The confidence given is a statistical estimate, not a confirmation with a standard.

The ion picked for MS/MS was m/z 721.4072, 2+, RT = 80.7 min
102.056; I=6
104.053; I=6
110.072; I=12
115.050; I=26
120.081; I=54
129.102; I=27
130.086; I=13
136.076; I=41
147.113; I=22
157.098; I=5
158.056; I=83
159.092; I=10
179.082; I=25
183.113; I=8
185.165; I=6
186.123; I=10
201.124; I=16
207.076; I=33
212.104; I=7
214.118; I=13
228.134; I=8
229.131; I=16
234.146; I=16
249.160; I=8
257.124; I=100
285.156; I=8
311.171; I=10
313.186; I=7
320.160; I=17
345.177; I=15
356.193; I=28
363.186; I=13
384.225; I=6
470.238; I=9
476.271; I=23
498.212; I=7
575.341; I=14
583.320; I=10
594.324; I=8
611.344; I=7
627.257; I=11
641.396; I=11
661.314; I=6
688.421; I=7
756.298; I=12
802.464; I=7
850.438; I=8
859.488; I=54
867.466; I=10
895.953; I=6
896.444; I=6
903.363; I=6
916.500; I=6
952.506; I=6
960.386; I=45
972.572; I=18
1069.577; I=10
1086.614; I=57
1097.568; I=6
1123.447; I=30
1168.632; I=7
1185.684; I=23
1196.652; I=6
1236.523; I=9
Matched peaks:
* 102.056 = imm E
* 129.102 = y1-18
* 130.086 = y1-17
* 147.113 = y1
* 158.056 = b1
* 186.123 = int(VN-28)
* 214.118 = int(VN)
* 228.134 = int(NL)
* 229.131 = a2
* 234.146 = y2
* 257.124 = b2
* 285.156 = int(NLG)
* 313.186 = int(VVN)
* 345.177 = y3-18
* 356.193 = b3
* 363.186 = y3
* 384.225 = int(VNLG)
* 470.238 = b4
* 476.271 = y4
* 575.341 = y5
* 583.320 = b5
* 688.421 = y6
* 802.464 = y7
* 850.438 = b8-17
* 859.488 = y8
* 867.466 = b8
* 972.572 = y9
* 1086.614 = y10
* 1185.684 = y11
Peptide: (+43.01)-NVVNLGNLVIESK
Posterior probability: 99%
Also possible: none in contention
Mods: carbamylation on the N-terminus
Matched intensity: 56%
Source protein: E3 ubiquitin-protein ligase TRIM33 (TRIM33, Q9UPN9)
Position in protein: 469-481
Measured neutral mass: 1440.800 Da
Order not fixed by the main ion series: none

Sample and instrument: The sample analysed here came from Homo sapiens. The study identifies SUMO-2 target proteins whose SUMOylation changes under replication stress in human cells. U2OS cells expressing His10-SUMO-2 were treated with hydroxyurea for 0, 2 or 24 hours, with parental U2OS cells as purification control, in five biological replicates; a site-specific approach mapped SUMO-2 acceptor lysines. The proteins were cleaved with trypsin. These are HCD spectra.